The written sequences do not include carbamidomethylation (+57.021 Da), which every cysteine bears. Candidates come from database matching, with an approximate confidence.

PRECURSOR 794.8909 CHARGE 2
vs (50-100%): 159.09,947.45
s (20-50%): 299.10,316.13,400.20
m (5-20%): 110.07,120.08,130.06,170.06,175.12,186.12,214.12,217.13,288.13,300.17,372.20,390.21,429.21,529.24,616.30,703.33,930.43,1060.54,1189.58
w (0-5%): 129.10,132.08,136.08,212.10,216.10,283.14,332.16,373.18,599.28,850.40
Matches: {"[+43.0058]-GIWELPFSPENTR": 0.85}
Mods: carbamylation on the N-terminus
Monoisotopic mass: 1587.7682 Da
Bond coverage: 9 of 12
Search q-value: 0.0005
Source protein: Corticosteroid-binding globulin (Serpina6, P31211)
Residues whose order the peaks leave open: G1-I2, P9-E10, N11-T12
Matched peaks: 120.08 [F immonium], 159.09 [W immonium], 175.12 [y(1)], 186.12 [a(2)], 214.12 [b(2)], 288.13 [internal WE-CO], 300.17 [internal IW], 316.13 [internal WE], 332.16 [internal PFS], 372.20 [a(3)], 373.18 [y(3)-NH3], 390.21 [y(3)], 400.20 [b(3)], 429.21 [internal IWE], 529.24 [b(4)], 599.28 [y(5)-NH3], 616.30 [y(5)], 703.33 [y(6)], 850.40 [y(7)], 930.43 [y(8)-NH3], 947.45 [y(8)], 1060.54 [y(9)], 1189.58 [y(10)]

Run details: The sample comes from Rattus norvegicus. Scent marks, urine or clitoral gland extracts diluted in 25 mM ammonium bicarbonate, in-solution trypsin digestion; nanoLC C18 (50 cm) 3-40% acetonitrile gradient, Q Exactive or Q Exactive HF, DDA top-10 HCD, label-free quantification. Sample details: method: nanoLC-MS/MS, data-dependent acquisition, label-free. Proteolytic enzyme: trypsin.